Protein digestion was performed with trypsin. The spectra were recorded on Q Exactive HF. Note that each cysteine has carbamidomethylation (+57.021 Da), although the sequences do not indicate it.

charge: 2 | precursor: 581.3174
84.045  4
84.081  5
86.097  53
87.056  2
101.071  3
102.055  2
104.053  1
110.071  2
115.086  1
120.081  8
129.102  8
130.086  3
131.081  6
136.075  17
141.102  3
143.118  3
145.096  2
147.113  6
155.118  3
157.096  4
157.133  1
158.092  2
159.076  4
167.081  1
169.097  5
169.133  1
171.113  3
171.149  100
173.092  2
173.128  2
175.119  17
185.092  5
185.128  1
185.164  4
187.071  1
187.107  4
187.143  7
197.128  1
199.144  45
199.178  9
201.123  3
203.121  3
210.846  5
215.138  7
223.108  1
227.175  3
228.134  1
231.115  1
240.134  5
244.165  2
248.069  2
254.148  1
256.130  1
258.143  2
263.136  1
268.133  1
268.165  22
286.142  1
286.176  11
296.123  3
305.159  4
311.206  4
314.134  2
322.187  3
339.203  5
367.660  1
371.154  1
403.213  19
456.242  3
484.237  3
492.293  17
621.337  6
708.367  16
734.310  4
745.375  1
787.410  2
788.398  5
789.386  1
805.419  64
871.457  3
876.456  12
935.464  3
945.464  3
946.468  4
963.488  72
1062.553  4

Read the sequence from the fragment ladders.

The 2+ precursor ion, m/z 581.3174, has neutral mass 1160.620 Da.

Stepping through the y ions from the C-terminus, beginning from water plus a proton (19.018):
y1 175.119: +156.101 = R
y2 322.187: +147.068 = F
y4 492.293: +170.106 = perhaps A + V, or G + L/I (order unknown)
y5 621.337: +129.044 = E
y6 708.367: +87.030 = S
y7 805.419: +97.052 = P
y8 876.456: +71.037 = A
y9 963.488: +87.032 = S
y10 1062.553: +99.065 = V
Taking the last y ion from MH+ leaves 99.07 = V

Take a proton (1.007) as the start and read the b series from the N-terminus:
b2 199.144: +198.137 = maybe V + V
b3 286.176: +87.032 = S

Partial sequence: VVSAPSE{170.106}FR.

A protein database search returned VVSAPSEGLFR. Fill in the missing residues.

- GL: calculated 170.106, observed 170.106
Calculated mass 1160.619 Da; observed 1160.620 Da.

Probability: 99%
Fragment matches: 84.045 (imm. E-H2O); 86.097 (imm. L/I); 102.055 (imm. E); 120.081 (imm. F); 131.081 (int SA-CO); 141.102 (int AP-CO); 143.118 (int GL-CO); 157.096 (int PS-CO); 158.092 (y(1)-NH3); 159.076 (int SA); 167.081 (int PS-H2O); 169.097 (int AP); 171.113 (int GL); 171.149 (a(2)); 175.119 (y(1)); 185.092 (int PS); 187.071 (int EG); 187.107 (int VS); 199.144 (b(2)); 240.134 (int VSA-H2O); 256.130 (int SAP); 258.143 (int VSA); 268.165 (b(3)-H2O); 286.176 (b(3)); 296.123 (int PSE-H2O); 305.159 (y(2)-NH3); 314.134 (int PSE); 322.187 (y(2)); 339.203 (b(4)-H2O); 371.154 (int PSEG); 403.213 (y(7)++); 484.237 (int PSEGL); 492.293 (y(4)); 621.337 (y(5)); 708.367 (y(6)); 787.410 (y(7)-H2O); 788.398 (y(7)-NH3); 805.419 (y(7)); 876.456 (y(8)); 946.468 (y(9)-NH3); 963.488 (y(9)); 1062.553 (y(10))